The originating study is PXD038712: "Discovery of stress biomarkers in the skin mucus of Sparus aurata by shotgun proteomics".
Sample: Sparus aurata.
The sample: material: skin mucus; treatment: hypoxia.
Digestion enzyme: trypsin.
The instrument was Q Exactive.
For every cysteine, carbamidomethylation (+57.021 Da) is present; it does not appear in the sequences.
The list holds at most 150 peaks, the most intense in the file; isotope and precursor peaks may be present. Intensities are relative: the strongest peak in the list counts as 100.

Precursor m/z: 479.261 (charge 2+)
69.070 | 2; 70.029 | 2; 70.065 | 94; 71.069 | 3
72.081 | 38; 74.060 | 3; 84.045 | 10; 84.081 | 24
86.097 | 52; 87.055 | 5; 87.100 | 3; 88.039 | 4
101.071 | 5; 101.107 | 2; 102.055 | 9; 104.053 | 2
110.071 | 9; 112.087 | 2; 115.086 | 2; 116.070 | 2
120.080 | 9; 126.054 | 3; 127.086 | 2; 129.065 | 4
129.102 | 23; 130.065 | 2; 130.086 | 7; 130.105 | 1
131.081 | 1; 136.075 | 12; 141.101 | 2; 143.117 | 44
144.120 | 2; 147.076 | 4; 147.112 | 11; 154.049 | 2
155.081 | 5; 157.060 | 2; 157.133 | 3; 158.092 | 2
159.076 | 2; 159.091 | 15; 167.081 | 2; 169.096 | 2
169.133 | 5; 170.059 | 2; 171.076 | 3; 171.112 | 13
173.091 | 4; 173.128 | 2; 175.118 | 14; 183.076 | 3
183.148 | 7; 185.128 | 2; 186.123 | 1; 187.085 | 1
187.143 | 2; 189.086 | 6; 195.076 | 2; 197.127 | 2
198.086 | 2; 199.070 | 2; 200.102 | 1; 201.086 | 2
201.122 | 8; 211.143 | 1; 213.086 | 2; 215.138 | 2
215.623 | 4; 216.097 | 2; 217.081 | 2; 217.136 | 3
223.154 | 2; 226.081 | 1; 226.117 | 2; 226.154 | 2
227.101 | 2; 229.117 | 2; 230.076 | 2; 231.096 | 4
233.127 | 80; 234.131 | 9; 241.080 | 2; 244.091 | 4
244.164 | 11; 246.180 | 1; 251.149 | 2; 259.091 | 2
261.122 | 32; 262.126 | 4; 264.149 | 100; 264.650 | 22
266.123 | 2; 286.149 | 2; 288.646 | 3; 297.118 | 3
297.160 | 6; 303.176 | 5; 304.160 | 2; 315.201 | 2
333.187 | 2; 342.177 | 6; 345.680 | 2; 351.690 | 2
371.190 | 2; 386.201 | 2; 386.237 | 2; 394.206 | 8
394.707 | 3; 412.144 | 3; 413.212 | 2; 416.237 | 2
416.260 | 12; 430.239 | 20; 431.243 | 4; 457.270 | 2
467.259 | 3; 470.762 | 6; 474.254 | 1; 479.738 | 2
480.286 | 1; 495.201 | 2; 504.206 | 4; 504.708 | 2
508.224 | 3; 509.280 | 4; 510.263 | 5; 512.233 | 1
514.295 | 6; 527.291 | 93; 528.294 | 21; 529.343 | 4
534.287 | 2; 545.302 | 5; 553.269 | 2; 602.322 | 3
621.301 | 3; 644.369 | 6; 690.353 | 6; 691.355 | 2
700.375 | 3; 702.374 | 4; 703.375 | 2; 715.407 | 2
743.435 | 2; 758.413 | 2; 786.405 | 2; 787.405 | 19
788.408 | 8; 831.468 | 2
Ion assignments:
* 175.12 = y1
* 333.19 = y3
* 430.24 = y4
* 215.62 = y4++
* 527.29 = y5
* 264.15 = y5++
* 690.35 = y6
* 345.68 = y6++
* 787.41 = y7
* 394.21 = y7++
* 171.11 = b2
* 158.09 = y1-NH3
* 509.28 = y5-H2O
* 413.21 = b4-H2O
* 143.12 = a2
* 127.09 = int(PG-CO)
* 131.08 = int(GT-CO)
* 155.08 = int(PG)
* 159.08 = int(GT)
* 169.13 = int(VP-CO)
* 197.13 = int(VP)
* 233.13 = int(PY-CO)
* 261.12 = int(PY)
* 70.07 = immonium P
* 72.08 = immonium V
* 74.06 = immonium T
* 112.09 = immonium R-NH3
* 136.08 = immonium Y
* 71.07 = immonium P iso1
* 144.12 = a2 iso1
* 234.13 = int(PY-CO) iso1
* 262.13 = int(PY) iso1
* 264.65 = y5++ iso1
* 394.71 = y7++ iso1
* 431.24 = y4 iso1
* 528.29 = y5 iso1
* 691.36 = y6 iso1
* 788.41 = y7 iso1
First choice: AVPYPPGTR, confident
PTMs: none
Elemental formula: C44H68N12O12
Theoretical neutral mass: 956.5080 Da
Cleavages seen: 6 of 8
Probable second peptide in the scan: EEWGAAAPK (2+), giving y1 147.11, y2 244.16, b2 259.09, y3 315.20, y4 386.24, y6 514.30, y7 700.38